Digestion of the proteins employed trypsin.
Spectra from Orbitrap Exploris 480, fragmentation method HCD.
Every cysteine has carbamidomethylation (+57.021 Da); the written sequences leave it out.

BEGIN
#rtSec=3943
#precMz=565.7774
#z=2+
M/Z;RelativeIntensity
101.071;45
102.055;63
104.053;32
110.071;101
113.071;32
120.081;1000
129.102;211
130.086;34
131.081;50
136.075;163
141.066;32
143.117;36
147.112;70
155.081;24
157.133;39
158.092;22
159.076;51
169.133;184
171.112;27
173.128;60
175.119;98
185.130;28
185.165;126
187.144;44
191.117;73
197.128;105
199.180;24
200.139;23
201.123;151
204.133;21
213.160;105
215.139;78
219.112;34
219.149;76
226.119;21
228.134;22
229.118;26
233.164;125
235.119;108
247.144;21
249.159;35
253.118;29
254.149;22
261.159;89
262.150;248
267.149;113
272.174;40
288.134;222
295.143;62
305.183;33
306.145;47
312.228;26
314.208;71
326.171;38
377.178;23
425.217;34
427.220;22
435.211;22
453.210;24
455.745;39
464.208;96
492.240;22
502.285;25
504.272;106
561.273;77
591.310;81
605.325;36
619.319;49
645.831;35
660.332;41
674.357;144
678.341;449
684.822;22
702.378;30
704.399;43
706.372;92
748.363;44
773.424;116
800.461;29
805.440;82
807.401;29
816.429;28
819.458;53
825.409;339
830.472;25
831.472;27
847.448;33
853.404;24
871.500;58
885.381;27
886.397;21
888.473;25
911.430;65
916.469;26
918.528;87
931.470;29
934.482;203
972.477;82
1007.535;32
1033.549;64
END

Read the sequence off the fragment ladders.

A neutral mass of 1129.540 Da follows from the precursor at m/z 565.7774 with charge 2+.

Stepping through the y ions from the C-terminus, beginning from water plus a proton (19.018):
y1 175.119: +156.101 = R
y2 262.150: +87.031 = S
y3 377.178: +115.028 = D
y4 464.208: +87.030 = S
y6 678.341: +214.133 = a gap that may be L/I + T (this step gives no order)
y7 825.409: +147.068 = F
y8 972.477: +147.068 = F
From the final y ion to the whole peptide (MH+): 158.07 = a gap that may be A + S, or G + T (this step gives no order)

b ions read from the N-terminal end; the starting point is a proton (1.007):
b2 159.076: +158.069 = a gap that may be A + S, or G + T (this step gives no order)
b3 306.145: +147.069 = F
b4 453.210: +147.065 = F

Putting the steps together: (158.069 Da)FF(214.133 Da)SDSR. This is not a full sequence.

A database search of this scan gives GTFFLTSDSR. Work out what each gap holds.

158.069 Da is GT, whose residues add up to 158.069.
214.133 Da is LT, whose residues add up to 214.132.
Its calculated mass is 1129.540 Da, and the precursor gives 1129.540.

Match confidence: near certain
Fragment matches: immonium F 120.081; a(2)+ 131.081; b(2)-H2O+ 141.066; y(1)-NH3+ 158.092; b(2)+ 159.076; y(1)+ 175.119; y(2)+ 262.150; b(3)-H2O+ 288.134; b(3)+ 306.145; y(3)+ 377.178; a(4)+ 425.217; b(4)+ 453.210; y(4)+ 464.208; y(6)-H2O+ 660.332; y(6)+ 678.341; y(7)-H2O+ 807.401; y(7)+ 825.409; y(8)+ 972.477
Another precursor seems to contribute: VFSDKLTVMDDPHVIGANGSR, 4+, precursor 565.28. Ions: b(2)+ 247.144; y(6)+ 561.273; y(7)+ 674.357; y(8)+ 773.424; y(10)+ 1007.535